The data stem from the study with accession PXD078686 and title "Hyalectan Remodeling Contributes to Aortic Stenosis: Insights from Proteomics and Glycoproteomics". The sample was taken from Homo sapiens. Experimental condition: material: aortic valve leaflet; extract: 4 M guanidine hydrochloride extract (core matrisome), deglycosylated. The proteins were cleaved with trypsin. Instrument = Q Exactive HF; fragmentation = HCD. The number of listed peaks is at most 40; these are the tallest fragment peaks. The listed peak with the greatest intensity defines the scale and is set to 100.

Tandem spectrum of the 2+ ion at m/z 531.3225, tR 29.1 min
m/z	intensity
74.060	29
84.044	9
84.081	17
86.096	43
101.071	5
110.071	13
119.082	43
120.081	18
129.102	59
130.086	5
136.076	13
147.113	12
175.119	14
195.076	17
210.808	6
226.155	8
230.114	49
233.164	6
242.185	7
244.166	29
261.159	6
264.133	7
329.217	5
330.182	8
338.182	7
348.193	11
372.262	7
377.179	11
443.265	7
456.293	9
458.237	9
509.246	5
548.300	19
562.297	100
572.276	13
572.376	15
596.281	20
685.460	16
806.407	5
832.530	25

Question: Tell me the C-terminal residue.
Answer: Lysine, i.e. K.

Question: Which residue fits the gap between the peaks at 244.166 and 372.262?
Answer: Peak-to-peak difference 128.096; matches lysine (K), residue mass 128.095.

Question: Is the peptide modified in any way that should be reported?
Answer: The answer is no.

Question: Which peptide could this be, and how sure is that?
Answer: TQFISLKPK (0.99)

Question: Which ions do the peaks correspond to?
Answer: 147.113: y(1), 244.166: y(2), 372.262: y(3), 572.376: y(5), 685.460: y(6), 832.530: y(7), 230.114: b(2), 377.179: b(3), 129.102: y(1)-18, 130.086: y(1)-17, 226.155: y(2)-18, 74.060: a(1), 329.217: internal-SLK, 330.182: internal-FIS-18, 348.193: internal-FIS, 84.044: imm(Q-17), 84.081: imm(K-17), 86.096: imm(L/I), 101.071: imm(Q), 120.081: imm(F)

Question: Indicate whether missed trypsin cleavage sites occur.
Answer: Missed cleavages: none.